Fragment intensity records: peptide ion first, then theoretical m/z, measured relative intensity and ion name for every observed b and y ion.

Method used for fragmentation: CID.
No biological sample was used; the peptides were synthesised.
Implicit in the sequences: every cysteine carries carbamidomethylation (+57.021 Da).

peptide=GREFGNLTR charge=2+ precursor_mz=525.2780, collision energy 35
175.119 32 y1+
214.130 16 b2+
276.167 11 y2+
280.661 2 y5++
331.156 2 b6++
343.172 13 b3+
354.195 2 y6++
387.698 7 b7++
389.251 14 y3+
418.717 2 y7++
438.222 10 b8++
490.241 13 b4+
496.767 25 y8++
503.294 100 y4+
547.262 6 b5+
560.315 54 y5+
661.305 29 b6+
707.383 67 y6+
774.389 36 b7+
836.426 60 y7+
875.437 32 b8+

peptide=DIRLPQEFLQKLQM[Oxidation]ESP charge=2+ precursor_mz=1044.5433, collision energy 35
385.219 5 b3+
498.303 5 b4+
607.239 2 y5+
720.323 2 y6+
723.415 5 b6+
741.427 1 b12++
805.457 5 b13++
848.418 8 y7+
852.457 12 b7+
878.974 4 b14++
930.488 6 y15++
943.496 14 b15++
976.477 3 y8+
987.030 100 y16++
999.526 12 b8+
1089.561 2 y9+
1112.610 22 b9+
1236.629 4 y10+
1240.668 25 b10+
1365.672 1 y11+
1368.763 14 b11+
1481.848 12 b12+
1590.783 3 y13+
1609.906 5 b13+
1703.867 1 y14+

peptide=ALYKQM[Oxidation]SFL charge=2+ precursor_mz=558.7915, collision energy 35
185.128 19 b2+
279.170 22 y2+
302.676 9 b5++
348.192 19 b3+
366.202 12 y3+
385.199 6 y6++
419.710 12 b7++
466.731 100 y7++
476.287 12 b4+
493.244 84 b8++
513.238 9 y4+
523.273 16 y8++
604.345 6 b5+
641.296 12 y5+
751.381 38 b6+
769.391 34 y6+
838.413 50 b7+
932.455 94 y7+
985.481 25 b8+

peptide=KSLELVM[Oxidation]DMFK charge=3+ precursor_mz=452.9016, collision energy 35
147.113 4 y1+
213.114 5 y3++
229.634 2 b4++
270.628 1 y4++
286.176 3 b5++
294.181 7 y2+
329.218 2 b3+
335.710 35 b6++
344.146 27 y5++
393.680 28 y6++
409.228 36 b7++
425.222 44 y3+
458.261 8 b4+
466.742 2 b8++
514.743 5 y8++
532.262 7 b9++
540.249 31 y4+
571.345 100 b5+
605.796 11 b10++
614.801 3 y10++
670.413 17 b6+
687.284 91 y5+
786.352 8 y6+

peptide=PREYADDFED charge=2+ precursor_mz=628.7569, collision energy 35
254.161 4 b2+
263.087 8 y2+
366.669 2 b6++
383.204 4 b3+
410.156 6 y3+
424.183 9 b7++
497.717 17 b8++
525.183 5 y4+
546.267 9 b4+
562.238 100 b9++
580.231 4 y9++
617.304 11 b5+
711.247 2 y6+
732.331 23 b6+
847.358 37 b7+
874.310 2 y7+
994.427 44 b8+
1003.353 1 y8+
1123.469 5 b9+

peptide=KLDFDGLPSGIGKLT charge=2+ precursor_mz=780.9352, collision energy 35
242.186 1 b2+
357.213 4 b3+
361.245 2 y3+
418.266 6 y4+
504.282 2 b4+
588.372 3 y6+
602.832 2 y12++
619.309 22 b5+
664.864 6 b13++
675.404 3 y7+
676.330 3 b6+
716.888 2 y14++
721.406 100 b14++
772.456 27 y8+
789.414 23 b7+
885.540 2 y9+
886.467 2 b8+
942.562 28 y10+
973.499 4 b9+
1030.520 5 b10+
1057.589 5 y11+
1143.604 25 b11+
1200.626 12 b12+
1204.657 10 y12+
1319.684 7 y13+
1328.721 6 b13+
1432.768 4 y14+

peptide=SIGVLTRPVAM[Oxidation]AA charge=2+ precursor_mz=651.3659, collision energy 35
201.123 4 b2+
258.145 8 b3+
308.127 8 y3+
357.213 17 b4+
379.165 11 y4+
470.297 13 b5+
473.263 2 y9++
478.233 1 y5+
497.806 2 b10++
522.797 2 y10++
551.308 27 y11++
571.345 100 b6+
575.286 75 y6+
606.842 72 b12++
607.850 49 y12++
727.446 85 b7+
731.387 29 y7+
824.499 1 b8+
832.435 51 y8+
923.567 28 b9+
945.519 64 y9+
994.604 18 b10+
1044.587 2 y10+
1101.609 16 y11+
1141.640 4 b11+

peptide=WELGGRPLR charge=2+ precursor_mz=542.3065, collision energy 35
175.119 11 y1+
271.182 2 y4++
288.203 5 y2+
299.693 3 y5++
316.129 12 b2+
328.204 6 y6++
350.182 1 b6++
385.256 100 y3+
398.709 1 b7++
429.213 7 b3+
449.267 7 y8++
455.251 3 b8++
486.235 8 b4+
598.378 3 y5+
655.400 7 y6+
699.357 11 b6+
768.484 8 y7+
796.410 3 b7+
897.526 2 y8+
909.494 17 b8+

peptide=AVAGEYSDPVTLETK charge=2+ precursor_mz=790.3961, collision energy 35
242.150 3 b3+
248.160 8 y2+
299.171 2 b4+
377.203 18 y3+
428.214 12 b5+
490.287 14 y4+
576.793 1 y10++
591.277 53 b6+
641.314 6 y11++
669.825 10 y12++
678.309 14 b7+
690.403 2 y6+
705.343 69 y13++
754.878 1 y14++
902.483 43 y8+
989.457 100 b10+
1090.505 11 b11+
1152.578 74 y10+
1203.589 20 b12+
1281.621 11 y11+
1332.632 17 b13+
1338.642 23 y12+
1409.679 9 y13+
1433.679 5 b14+